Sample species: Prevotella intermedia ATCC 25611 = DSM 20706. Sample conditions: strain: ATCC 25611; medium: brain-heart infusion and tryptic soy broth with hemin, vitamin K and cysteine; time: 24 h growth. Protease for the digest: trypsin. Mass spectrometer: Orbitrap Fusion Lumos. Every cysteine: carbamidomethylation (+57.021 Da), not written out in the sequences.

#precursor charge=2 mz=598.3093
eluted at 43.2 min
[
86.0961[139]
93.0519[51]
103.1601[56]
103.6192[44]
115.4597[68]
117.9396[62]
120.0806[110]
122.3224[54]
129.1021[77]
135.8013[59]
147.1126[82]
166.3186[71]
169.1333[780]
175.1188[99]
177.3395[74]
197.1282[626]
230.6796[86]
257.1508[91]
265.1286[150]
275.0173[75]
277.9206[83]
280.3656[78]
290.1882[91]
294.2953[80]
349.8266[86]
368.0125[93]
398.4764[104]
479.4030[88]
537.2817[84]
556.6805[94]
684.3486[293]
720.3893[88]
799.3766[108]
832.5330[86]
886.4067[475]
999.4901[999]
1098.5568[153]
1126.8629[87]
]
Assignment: PVISDFFSQR
Match probability: 99%
Mods: none
Calculated monoisotopic mass: 1194.6033 Da
Intensity explained: 64%
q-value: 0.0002
Source protein: Coenzyme A biosynthesis bifunctional protein CoaBC (coaBC, A0A424ZAJ4)
Location: 58-67
Order not shown by the fragments: F7-Q9
Fragment matches:
175.1188 → y1
537.2817 → y4
684.3486 → y5
799.3766 → y6
886.4067 → y7
999.4901 → y8
1098.5568 → y9
197.1282 → b2
169.1333 → a2
86.0961 → Imm-L/I
120.0806 → Imm-F